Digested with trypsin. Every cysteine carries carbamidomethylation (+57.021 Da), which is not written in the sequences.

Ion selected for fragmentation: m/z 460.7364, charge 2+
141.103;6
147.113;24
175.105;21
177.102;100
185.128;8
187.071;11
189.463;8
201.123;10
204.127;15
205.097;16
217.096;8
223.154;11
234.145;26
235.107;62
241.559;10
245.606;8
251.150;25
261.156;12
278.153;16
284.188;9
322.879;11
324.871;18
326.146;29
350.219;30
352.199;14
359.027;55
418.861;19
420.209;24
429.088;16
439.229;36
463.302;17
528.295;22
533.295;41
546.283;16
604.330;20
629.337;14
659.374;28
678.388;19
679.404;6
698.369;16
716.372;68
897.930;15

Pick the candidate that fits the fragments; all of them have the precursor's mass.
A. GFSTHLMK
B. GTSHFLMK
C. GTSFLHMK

Result: A, GFSTHLMK. Matched fragment ions of the b and y series: 6 for A, 2 for B and 3 for C.

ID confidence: 98%
Ion assignments:
147.11  y1
278.15  y2
528.30  y4
629.34  y5
716.37  y6
205.10  b2
698.37  y6-H2O
177.10  a2
326.15  STH internal
352.20  THL internal
439.23  STHL internal